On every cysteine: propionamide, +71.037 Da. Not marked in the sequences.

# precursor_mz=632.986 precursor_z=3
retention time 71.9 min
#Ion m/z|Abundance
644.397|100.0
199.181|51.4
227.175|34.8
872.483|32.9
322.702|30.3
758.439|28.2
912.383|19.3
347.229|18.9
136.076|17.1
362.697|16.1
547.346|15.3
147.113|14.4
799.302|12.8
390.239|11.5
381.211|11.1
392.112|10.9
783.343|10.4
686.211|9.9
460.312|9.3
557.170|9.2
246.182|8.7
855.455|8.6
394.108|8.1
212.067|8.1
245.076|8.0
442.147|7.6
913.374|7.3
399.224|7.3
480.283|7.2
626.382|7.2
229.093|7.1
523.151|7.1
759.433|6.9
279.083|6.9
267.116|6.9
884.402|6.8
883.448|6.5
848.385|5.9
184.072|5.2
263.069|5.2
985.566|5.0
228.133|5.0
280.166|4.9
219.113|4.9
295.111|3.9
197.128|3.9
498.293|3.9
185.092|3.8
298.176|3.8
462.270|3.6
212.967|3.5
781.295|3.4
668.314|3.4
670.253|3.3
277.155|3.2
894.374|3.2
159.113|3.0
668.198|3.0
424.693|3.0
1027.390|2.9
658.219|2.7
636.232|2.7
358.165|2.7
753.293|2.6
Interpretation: ILYMM(ox)DEINNPSLTVK (weak); ILYM(ox)MDEINNPSLTVK (weak)
The fragments leave the site open.
Precursor neutral mass: 1895.936 Da
Assigned peaks under the best match: 136.08 (Imm-Y), 147.11 (y(1)), 185.09 (internal PS), 199.18 (a(2)), 227.18 (b(2)), 228.13 (internal IN), 229.09 (internal NN), 245.08 (internal DE), 246.18 (y(2)), 263.07 (internal M(ox)D), 267.12 (internal YM-CO), 277.16 (internal LY), 279.08 (internal MM(ox)), 280.17 (internal PSL-H2O), 295.11 (internal YM), 298.18 (internal PSL), 322.70 (y(6)(2+)), 347.23 (y(3)), 390.24 (b(3)), 392.11 (internal M(ox)DE), 394.11 (internal MM(ox)D), 399.22 (internal PSLT), 442.15 (internal YMM(ox)), 460.31 (y(4)), 498.29 (internal PSLTV), 523.15 (internal MM(ox)DE), 547.35 (y(5)), 557.17 (internal YMM(ox)D), 626.38 (y(6)-H2O), 644.40 (y(6)), 668.31 (b(5)), 758.44 (y(7)), 783.34 (b(6)), 848.39 (b(7)-CH4SO), 855.46 (y(8)-NH3), 872.48 (y(8)), 894.37 (b(7)-H2O), 912.38 (b(7)), 985.57 (y(9))

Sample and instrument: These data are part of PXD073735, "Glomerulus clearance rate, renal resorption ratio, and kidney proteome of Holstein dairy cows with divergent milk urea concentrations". Sample: Bos taurus. Conditions of this sample: strain: German Holstein; material: kidney cortex and medulla; medium: total mixed ration, 15% crude protein. Cleaved with trypsin. Spectra were acquired on Q Exactive HF.